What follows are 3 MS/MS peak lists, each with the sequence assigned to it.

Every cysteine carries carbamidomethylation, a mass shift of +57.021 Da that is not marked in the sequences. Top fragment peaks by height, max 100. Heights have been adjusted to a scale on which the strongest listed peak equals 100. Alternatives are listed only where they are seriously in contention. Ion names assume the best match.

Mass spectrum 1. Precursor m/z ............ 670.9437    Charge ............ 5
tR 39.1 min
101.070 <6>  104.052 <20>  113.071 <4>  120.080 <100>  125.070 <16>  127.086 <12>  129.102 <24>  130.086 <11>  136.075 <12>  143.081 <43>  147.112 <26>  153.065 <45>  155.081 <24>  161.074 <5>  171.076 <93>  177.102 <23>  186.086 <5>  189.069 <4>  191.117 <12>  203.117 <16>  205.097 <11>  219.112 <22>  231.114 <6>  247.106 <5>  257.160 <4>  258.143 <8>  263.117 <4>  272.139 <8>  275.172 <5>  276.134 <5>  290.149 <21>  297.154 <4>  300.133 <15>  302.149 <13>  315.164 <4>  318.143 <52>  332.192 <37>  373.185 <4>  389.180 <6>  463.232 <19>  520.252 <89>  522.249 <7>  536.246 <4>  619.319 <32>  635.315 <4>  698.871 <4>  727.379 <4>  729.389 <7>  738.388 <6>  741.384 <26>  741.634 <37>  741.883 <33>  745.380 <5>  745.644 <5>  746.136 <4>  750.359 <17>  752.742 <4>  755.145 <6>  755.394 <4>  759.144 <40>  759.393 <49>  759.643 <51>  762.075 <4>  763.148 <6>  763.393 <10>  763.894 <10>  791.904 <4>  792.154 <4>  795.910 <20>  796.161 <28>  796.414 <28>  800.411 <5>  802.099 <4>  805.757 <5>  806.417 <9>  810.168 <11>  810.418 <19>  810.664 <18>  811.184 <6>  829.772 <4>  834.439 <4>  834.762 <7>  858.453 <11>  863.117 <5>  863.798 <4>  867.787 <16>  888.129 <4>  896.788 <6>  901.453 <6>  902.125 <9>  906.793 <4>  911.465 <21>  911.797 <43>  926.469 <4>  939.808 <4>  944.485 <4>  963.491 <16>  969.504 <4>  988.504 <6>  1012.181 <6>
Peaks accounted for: 101.07 immonium Q, 104.05 immonium M, 120.08 immonium F, 129.10 y1-H2O+, 130.09 y1-NH3+, 143.08 a2+, 147.11 y1+, 153.07 b2-H2O+, 161.07 int(GM-CO), 171.08 b2+, 177.10 int(GF-CO), 186.09 int(QG), 189.07 int(GM), 191.12 int(FA-CO), 205.10 int(GF), 219.11 int(FA), 231.11 int(VM), 257.16 y2-H2O+, 258.14 y2-NH3+, 275.17 y2+, 276.13 int(GFA), 290.15 a3+, 300.13 b3-H2O+, 315.16 y3-NH3+, 318.14 b3+, 332.19 y3+, 389.18 b4+, 463.23 y4+, 520.25 y5+, 536.25 b11++, 619.32 y6+, 727.38 b21+++, 750.36 y7+, 834.76 b24+++, 867.79 b25+++, 911.47 b26+++, 911.80 b26+++ 13C, 944.49 b27+++, 963.49 b28+++
Best hit: (+42.01)-AGFAGDDAPRAVFPSIVGRPRHQGVMVGMGQK
P(correct): 0.90

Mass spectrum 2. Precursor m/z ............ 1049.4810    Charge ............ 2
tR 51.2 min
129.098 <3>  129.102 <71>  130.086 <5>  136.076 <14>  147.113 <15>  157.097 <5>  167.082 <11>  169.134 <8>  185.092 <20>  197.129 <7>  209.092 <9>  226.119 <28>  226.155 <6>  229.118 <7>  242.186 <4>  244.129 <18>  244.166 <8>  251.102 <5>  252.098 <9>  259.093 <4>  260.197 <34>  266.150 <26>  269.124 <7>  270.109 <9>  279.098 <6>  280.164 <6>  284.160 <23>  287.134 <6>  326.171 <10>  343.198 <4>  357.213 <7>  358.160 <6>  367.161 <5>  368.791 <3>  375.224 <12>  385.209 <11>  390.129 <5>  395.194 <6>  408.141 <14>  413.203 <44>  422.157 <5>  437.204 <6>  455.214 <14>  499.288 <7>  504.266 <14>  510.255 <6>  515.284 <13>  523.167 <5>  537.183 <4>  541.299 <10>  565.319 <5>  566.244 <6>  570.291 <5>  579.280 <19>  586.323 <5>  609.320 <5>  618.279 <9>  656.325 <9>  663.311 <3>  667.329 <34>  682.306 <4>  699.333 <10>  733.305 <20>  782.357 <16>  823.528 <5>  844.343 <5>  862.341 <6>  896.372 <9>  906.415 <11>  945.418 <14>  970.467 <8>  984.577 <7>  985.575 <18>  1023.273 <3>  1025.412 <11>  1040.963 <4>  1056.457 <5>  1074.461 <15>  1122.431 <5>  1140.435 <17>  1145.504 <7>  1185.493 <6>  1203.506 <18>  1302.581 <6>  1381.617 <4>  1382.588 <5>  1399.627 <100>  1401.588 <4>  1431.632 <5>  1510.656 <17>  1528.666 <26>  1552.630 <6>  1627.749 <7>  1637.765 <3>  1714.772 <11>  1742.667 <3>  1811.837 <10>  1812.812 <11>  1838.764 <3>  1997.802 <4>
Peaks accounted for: 129.10 y1-H2O+, 130.09 y1-NH3+, 136.08 immonium Y, 147.11 y1+, 157.10 int(PS-CO), 167.08 int(PS-H2O), 169.13 int(PV-CO), 185.09 int(PS), 197.13 int(PV), 226.16 int(KP), 229.12 int(VE), 242.19 y2-H2O+, 251.10 int(YD-CO), 259.09 int(EE), 260.20 y2+, 266.15 int(PSV-H2O), 269.12 b2-H2O+, 270.11 b2-NH3+, 279.10 int(YD), 284.16 int(PSV), 287.13 b2+, 326.17 int(VEP), 357.21 y3-H2O+, 358.16 int(VEE), 367.16 b3-NH3+, 375.22 y3+, 390.13 int(EYD-H2O), 408.14 int(EYD), 413.20 int(PSVE), 422.16 int(EEY), 455.21 int(EPVE), 504.27 y4+, 510.26 int(PSVEP), 523.17 int(DYED), 537.18 int(EEYD), 570.29 b5+, 609.32 int(PSVEPV), 618.28 int(PVEEY), 667.33 y5+, 682.31 b6-NH3+, 699.33 b6+, 733.31 int(PVEEYD), 782.36 y6+, 906.42 y15++, 945.42 y7+, 970.47 y16++, 1040.96 parent-NH3++, 1056.46 y8-H2O+, 1074.46 y8+, 1185.49 y9-H2O+, 1203.51 y9+, 1302.58 y10+, 1381.62 y11-H2O+, 1382.59 y11-NH3+, 1399.63 y11+, 1431.63 b12+, 1510.66 y12-H2O+, 1528.67 y12+, 1627.75 y13+, 1714.77 y14+, 1811.84 y15+, 1838.76 b15+
Best hit: (+43.01)-DKPSVEPVEEYDYEDLK
P(correct): 0.99

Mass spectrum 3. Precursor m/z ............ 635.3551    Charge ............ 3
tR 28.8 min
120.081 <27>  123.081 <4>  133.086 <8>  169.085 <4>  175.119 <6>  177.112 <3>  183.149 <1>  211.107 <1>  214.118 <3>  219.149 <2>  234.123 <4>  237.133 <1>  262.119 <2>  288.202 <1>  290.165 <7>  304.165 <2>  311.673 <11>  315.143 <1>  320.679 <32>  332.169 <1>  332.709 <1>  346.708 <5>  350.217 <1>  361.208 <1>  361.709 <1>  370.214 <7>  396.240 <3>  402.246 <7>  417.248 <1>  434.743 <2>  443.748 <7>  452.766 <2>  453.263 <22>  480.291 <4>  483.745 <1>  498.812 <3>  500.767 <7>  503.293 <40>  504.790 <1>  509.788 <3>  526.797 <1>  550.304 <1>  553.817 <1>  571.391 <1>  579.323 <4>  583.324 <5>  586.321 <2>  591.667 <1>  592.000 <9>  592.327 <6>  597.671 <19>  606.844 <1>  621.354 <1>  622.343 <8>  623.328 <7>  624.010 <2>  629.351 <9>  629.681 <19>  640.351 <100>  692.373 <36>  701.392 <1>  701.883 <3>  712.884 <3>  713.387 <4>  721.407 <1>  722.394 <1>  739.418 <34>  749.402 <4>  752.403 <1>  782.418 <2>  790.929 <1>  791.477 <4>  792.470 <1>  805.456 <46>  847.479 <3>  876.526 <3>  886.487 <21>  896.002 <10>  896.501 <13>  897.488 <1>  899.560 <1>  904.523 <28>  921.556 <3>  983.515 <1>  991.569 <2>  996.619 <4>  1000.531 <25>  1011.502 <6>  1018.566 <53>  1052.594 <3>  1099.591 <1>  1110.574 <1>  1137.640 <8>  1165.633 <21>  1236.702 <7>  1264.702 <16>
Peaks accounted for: 120.08 immonium F, 175.12 y1+, 211.11 b2+, 214.12 int(VN), 234.12 int(NF-CO), 237.13 int(VH), 262.12 int(NF), 288.20 y2+, 311.67 y5-H2O++, 320.68 y5++, 361.21 y6-H2O++, 370.21 y6++, 402.25 y3+, 434.74 y7-H2O++, 443.75 y7++, 452.77 b8++, 480.29 b4+, 500.77 y8++, 503.29 y4+, 509.79 b9++, 550.30 y9++, 579.32 int(PIRPD), 583.32 b10++, 597.67 y15+++, 606.84 y10++, 622.34 y5-H2O+, 623.33 y5-NH3+, 629.35 parent-H2O+++, 629.68 parent-NH3+++, 640.35 y5+, 692.37 b6+, 712.88 y12++, 713.39 y12++ 13C, 721.41 y6-H2O+, 722.39 y6-NH3+, 739.42 y6+, 782.42 y13-NH3++, 790.93 y13++, 805.46 b7+, 847.48 y14++, 876.53 a8+, 886.49 y7+, 896.00 y15++, 896.50 y15++ 13C, 904.52 b8+, 1000.53 y8+, 1018.57 b9+, 1099.59 y9+, 1137.64 a10+, 1165.63 b10+, 1236.70 a11+, 1264.70 b11+
Best hit: (+42.01)-APIRPDIVNFVHTNLR
P(correct): 0.99

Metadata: The sample comes from Homo sapiens. The proteins underwent trypsin digestion. Fragmented by HCD.